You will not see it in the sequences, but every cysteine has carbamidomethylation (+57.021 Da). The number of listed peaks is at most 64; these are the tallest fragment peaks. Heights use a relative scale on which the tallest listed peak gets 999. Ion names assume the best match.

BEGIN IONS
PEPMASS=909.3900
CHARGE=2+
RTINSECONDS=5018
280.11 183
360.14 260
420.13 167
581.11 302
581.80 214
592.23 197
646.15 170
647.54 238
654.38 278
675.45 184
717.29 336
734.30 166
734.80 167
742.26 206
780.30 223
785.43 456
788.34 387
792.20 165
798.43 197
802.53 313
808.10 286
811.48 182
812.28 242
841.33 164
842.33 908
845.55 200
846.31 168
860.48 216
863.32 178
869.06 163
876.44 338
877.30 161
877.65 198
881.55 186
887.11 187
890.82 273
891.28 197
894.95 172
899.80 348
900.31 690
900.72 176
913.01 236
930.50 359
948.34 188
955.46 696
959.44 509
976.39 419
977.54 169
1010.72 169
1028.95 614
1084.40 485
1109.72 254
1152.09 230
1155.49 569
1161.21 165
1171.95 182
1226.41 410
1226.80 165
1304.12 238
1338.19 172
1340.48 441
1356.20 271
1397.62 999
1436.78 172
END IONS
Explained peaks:
  785.43 y6
  842.33 y7
  955.46 y8
  1084.40 y9
  1155.49 y10
  1226.41 y11
  1340.48 y12
  1397.62 y13
  592.23 b5
  734.30 b7
  863.32 b8
  976.39 b9
  646.15 b6-NH3
  717.29 b7-NH3
  959.44 b9-NH3
  280.11 a2
  900.31 precursor-H2O^2
  977.54 b9 M+1
Proposed sequence: CFIGNAAEIGCYDEAK 99%
Mods: only the fixed ones; Error: -5.8 ppm; Matched intensity: 43%; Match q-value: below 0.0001; Source protein: Uncharacterized protein (AB1Y20_014989, A0AB34JZE3); Residues: 172-187; Neutral mass: 1816.765 Da; Residues whose order the peaks leave open: C1-I3, C11-K16

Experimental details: Biological source: Prymnesium parvum. Sample conditions: strain: 12B1; material: lyophilized cell pellet; extract: tryptic peptides (urea/SDS lysate). Protease: trypsin. The instrument in this experiment was Orbitrap Fusion; ions were fragmented by CID. Fragment tolerance: 0.5 m/z.